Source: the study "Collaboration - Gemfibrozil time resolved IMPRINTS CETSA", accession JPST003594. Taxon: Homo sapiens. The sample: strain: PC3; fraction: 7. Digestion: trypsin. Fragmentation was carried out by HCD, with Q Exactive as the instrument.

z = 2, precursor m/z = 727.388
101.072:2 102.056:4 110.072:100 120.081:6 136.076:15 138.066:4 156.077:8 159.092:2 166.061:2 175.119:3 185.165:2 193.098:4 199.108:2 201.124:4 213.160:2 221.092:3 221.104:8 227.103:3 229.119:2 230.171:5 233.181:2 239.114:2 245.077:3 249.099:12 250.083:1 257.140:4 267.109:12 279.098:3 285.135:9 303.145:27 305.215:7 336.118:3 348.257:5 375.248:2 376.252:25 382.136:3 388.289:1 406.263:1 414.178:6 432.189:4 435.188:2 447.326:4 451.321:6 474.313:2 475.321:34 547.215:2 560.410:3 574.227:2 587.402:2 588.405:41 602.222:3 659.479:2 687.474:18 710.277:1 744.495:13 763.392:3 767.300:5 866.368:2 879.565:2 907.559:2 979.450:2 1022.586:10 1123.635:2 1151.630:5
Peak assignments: y2 (303.15), y3 (432.19), y4 (547.22), y5 (710.28), y6 (767.30), y7 (866.37), y8 (979.45), b1 (376.25), b2 (475.32), b3 (588.41), b4 (687.47), b5 (744.50), b6 (907.56), b7 (1022.59), b8 (1151.63), y2-18 (285.14), y3-18 (414.18), a1 (348.26), a2 (447.33), a3 (560.41), a4 (659.48), a6 (879.57), a8 (1123.64), int(VL-28) (185.17), int(GY-28) (193.10), int(VL) (213.16), int(GY) (221.09), int(EH-28) (239.11), int(DE) (245.08), int(EH-18) (249.10), int(EH) (267.11), int(YD) (279.10), int(GYD) (336.12), int(DEH) (382.14), int(VGYD) (435.19), imm(E) (102.06), imm(H) (110.07), imm(F) (120.08), imm(Y) (136.08), whole tag (305.22)
Top hit: (+304.21)-AVLVGYDEHF 99%
Formula: C62[13C]7H101N13[15N]2O19
Monoisotopic mass: 1452.7574 Da
Share of listed intensity explained: 85%
Bonds covered: 8 of 9
From protein: Chronophin (PDXP, Q96GD0)
Position in protein: 145-154
Cleavage: one end was not made by the enzyme